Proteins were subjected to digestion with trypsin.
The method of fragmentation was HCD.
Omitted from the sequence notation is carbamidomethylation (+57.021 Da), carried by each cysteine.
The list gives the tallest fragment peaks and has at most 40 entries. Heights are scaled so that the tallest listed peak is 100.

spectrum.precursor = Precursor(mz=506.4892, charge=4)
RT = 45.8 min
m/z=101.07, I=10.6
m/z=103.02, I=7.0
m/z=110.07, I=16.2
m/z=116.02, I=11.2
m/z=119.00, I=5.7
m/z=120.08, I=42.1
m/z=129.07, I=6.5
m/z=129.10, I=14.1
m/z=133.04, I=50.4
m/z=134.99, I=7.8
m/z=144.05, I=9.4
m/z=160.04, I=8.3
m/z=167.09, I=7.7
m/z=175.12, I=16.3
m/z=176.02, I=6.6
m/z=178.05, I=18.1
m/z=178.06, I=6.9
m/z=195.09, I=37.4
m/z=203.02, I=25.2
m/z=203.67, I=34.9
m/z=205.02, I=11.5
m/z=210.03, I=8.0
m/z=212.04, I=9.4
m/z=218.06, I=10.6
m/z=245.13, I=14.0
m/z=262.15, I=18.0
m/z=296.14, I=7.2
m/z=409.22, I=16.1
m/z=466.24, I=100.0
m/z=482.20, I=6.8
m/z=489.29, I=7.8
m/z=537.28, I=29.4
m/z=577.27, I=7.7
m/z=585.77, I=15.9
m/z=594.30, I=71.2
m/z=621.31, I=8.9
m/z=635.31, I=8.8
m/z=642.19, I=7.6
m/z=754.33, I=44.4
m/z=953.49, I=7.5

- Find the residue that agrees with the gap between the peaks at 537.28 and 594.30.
  Between the peaks lies a gap of 57.02, matching glycine (G), for which the residue mass is 57.02.

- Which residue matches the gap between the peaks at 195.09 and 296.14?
  Taking the difference yields 101.05, in agreement with threonine (T), residue mass 101.05.

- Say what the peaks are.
  175.12  y(1)
262.15  y(2)
409.22  y(3)
466.24  y(4)
537.28  y(5)
594.30  y(6)
754.33  y(7)
195.09  b(2)
296.14  b(3)
482.20  b(5)
953.49  b(9)
585.77  b(11)++
635.31  b(12)++
577.27  y(6)-NH3
167.09  a(2)
101.07  int(GA-CO)
129.07  int(GA)
218.06  int(CG)
245.13  int(PF)
110.07  immonium H
120.08  immonium F
133.04  immonium C(cam)

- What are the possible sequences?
  GHTGEKPFVCGVCGAGFSR
How sure: secure
Other possibilities: -

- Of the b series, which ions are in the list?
  b2, b3, b5, b9, b11 and b12.

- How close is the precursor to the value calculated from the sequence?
  Compared with the calculated m/z (506.4873), the error amounts to +3.8 ppm.